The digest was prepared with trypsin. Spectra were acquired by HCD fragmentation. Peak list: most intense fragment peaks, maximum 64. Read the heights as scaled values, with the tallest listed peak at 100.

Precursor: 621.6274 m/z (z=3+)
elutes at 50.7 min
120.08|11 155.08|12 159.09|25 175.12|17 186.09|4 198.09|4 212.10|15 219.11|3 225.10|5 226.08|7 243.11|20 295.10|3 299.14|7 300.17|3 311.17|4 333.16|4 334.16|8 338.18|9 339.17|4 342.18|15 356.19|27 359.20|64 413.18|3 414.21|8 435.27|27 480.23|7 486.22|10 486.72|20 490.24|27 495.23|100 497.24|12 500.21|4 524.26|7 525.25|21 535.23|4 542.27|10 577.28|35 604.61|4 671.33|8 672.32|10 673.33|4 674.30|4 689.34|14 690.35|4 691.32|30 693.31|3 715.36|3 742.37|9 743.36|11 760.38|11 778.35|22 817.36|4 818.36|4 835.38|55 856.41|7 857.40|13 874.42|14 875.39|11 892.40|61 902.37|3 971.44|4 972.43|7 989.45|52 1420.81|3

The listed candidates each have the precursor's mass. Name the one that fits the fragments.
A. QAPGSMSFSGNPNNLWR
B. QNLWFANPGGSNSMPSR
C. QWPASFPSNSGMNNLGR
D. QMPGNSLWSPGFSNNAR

Option B.

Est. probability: 0.99
Ions assigned: y1 +R = 175.12, y3 +PS = 359.20, y4 +M = 490.24, y5 +S = 577.28, y6 +N = 691.32, y7 +S = 778.35, y8 +G = 835.38, y9 +G = 892.40, y10 +P = 989.45, y10^2+ = 495.23, b2 +QN = 243.11, b3 +L = 356.19, b4 +W = 542.27, b5 +F = 689.34, b6 +A = 760.38, b7 +N = 874.42, y3-NH3 = 342.18, y6-NH3 = 674.30, y8-H2O = 817.36, y8-NH3 = 818.36, y10-H2O = 971.44, y10-NH3 = 972.43, y10-H2O^2+ = 486.22, y10-NH3^2+ = 486.72, b2-H2O = 225.10, b2-NH3 = 226.08, b3-H2O = 338.18, b3-NH3 = 339.17, b4-H2O = 524.26, b4-NH3 = 525.25, b5-H2O = 671.33, b5-NH3 = 672.32, b6-H2O = 742.37, b6-NH3 = 743.36, b7-H2O = 856.41, b7-NH3 = 857.40, internal PG = 155.08, internal AN = 186.09, internal NP = 212.10, internal FA = 219.11, internal PGGS = 299.14, internal LW = 300.17, internal FAN = 333.16, internal WF = 334.16, internal PGGSN = 413.18, internal NLW = 414.21, internal PGGSNS = 500.21, Imm-F = 120.08, Imm-W = 159.09